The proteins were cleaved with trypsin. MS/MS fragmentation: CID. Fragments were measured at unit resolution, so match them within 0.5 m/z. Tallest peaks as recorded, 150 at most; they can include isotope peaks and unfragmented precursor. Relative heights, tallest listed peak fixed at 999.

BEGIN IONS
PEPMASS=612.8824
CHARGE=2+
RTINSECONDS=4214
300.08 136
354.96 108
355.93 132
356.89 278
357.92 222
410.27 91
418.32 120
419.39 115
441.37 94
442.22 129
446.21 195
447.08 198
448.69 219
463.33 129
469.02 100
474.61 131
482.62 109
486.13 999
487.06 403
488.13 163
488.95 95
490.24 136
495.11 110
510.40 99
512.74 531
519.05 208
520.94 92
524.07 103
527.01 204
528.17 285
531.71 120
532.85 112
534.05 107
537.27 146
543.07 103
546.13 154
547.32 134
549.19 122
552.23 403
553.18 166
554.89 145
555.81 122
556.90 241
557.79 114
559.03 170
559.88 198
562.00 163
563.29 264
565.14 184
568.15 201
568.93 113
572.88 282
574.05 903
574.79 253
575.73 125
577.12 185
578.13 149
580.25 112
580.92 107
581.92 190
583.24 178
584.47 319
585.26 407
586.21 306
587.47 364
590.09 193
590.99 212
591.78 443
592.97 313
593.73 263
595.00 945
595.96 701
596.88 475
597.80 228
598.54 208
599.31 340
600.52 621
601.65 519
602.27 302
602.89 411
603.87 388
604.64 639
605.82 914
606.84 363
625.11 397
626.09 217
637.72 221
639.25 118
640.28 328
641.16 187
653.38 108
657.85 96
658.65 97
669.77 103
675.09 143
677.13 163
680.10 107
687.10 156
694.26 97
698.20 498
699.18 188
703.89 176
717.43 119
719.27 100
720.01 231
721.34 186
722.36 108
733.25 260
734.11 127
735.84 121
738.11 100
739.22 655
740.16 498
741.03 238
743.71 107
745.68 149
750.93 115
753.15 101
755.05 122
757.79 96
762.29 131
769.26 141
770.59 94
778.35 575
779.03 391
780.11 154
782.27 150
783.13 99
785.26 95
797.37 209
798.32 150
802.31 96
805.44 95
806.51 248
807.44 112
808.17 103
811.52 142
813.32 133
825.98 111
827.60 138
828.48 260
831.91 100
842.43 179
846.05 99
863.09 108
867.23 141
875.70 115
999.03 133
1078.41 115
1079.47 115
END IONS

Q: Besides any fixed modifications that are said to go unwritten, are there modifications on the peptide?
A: Modifications to report: none.

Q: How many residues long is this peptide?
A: A total of 11 residues.

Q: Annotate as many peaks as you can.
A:
  486.13 y4
  585.26 y5 +V
  698.20 y6 +L
  797.37 y7 +V
  512.74 y9^2+ +VQ
  300.08 b3 +SLV
  527.01 b5 +QV
  640.28 b6 +L
  739.22 b7 +V
  1078.41 b10 +PEL
  721.34 b7-18
  487.06 y4 13C
  699.18 y6 13C
  722.36 b7-18 13C

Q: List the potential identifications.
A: SLVQVLVPELK
Est. probability: 0.98

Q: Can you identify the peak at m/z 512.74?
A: m/z 512.74 represents y9^2+, namely the last 9 residues (VQVLVPELK), charge 2+.